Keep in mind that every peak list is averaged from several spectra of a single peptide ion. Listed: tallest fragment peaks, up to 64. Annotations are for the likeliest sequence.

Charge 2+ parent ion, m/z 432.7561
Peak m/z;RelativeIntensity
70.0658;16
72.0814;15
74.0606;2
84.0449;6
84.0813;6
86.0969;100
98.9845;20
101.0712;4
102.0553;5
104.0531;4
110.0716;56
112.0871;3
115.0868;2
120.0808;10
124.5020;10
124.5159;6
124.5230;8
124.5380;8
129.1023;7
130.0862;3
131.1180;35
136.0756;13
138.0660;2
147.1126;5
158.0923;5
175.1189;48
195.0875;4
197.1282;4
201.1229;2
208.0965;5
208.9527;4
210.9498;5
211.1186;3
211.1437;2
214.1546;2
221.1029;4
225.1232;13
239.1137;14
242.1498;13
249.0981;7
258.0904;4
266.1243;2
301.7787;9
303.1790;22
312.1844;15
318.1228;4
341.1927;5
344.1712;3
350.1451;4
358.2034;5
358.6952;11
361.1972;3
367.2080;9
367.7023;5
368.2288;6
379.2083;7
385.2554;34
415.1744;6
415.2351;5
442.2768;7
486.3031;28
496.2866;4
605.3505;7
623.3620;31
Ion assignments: y(1) +R = 175.1189 | y(3) +PI = 385.2554 | y(4) +T = 486.3031 | y(5) +H = 623.3620 | y(5)(2+) = 312.1844 | b(2) +LQ = 242.1498 | b(3) +H = 379.2083 | y(1)-NH3 = 158.0923 | y(3)-NH3 = 368.2288 | y(5)-H2O = 605.3505 | y(5)-H2O(2+) = 303.1790 | y(6)-H2O(2+) = 367.2080 | y(6)-NH3(2+) = 367.7023 | b(2)-NH3 = 225.1232 | b(3)-H2O = 361.1972 | a(2) = 214.1546 | int. HT-CO = 211.1186 | int. PI = 211.1437 | int. HT-H2O = 221.1029 | int. HT = 239.1137 | int. QH = 266.1243 | Imm-P = 70.0658 | Imm-T = 74.0606 | Imm-Q-NH3 = 84.0449 | Imm-L/I = 86.0969 | Imm-Q = 101.0712 | Imm-H = 110.0716 | Imm-R-NH3 = 112.0871
Peptide: LQHTPIR
Assignment confidence: 95%
Explained intensity: 64%
Bonds covered: 4 of 6
Source protein: 7alpha-hydroxysteroid dehydrogenase (hdhA, P0AET8)
Organism: Escherichia coli

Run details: Derived from Escherichia coli. Fragmentation: HCD.